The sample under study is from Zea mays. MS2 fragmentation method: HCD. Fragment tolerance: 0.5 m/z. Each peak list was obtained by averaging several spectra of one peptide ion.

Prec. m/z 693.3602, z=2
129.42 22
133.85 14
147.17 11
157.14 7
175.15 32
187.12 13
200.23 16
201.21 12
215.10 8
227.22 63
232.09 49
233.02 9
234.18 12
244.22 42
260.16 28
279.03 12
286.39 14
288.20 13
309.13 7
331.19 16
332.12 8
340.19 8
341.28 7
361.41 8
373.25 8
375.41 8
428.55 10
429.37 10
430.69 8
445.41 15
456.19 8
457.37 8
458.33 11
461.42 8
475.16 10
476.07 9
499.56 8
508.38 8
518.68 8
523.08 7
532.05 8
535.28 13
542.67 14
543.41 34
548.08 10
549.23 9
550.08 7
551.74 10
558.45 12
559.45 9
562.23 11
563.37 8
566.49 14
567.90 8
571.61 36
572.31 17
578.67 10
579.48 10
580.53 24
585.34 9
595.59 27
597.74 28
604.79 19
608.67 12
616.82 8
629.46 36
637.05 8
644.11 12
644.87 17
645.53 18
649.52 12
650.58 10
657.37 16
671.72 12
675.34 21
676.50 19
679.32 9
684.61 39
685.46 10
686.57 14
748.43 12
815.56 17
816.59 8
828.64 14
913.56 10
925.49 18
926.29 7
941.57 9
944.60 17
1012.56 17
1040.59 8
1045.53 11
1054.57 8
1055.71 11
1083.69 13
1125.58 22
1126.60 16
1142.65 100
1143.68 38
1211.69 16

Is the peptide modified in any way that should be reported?
No, nothing to report.

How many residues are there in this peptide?
The peptide has 12 residues.

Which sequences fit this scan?
SRPTEEQLAAQR
Assignment confidence: 99%
Alternative assignments: nothing close

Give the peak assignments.
175.15 = y1; 445.41 = y4; 558.45 = y5; 686.57 = y6; 815.56 = y7; 944.60 = y8; 1045.53 = y9; 1142.65 = y10; 244.22 = b2; 341.28 = b3; 941.57 = b8; 1012.56 = b9; 1083.69 = b10; 1211.69 = b11; 157.14 = y1-H2O; 1125.58 = y10-NH3; 227.22 = b2-NH3; 543.41 = a5; 684.61 = prec-H2O++; 816.59 = y7 isotope; 1126.60 = y10-NH3 isotope; 1143.68 = y10 isotope

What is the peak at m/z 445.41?
Peak at m/z 445.41, assigned y4: the last 4 residues (AAQR), charge 1+.

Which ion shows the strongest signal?
m/z 1142.65 corresponds to y10, i.e. the last 10 residues (PTEEQLAAQR), charge 1+.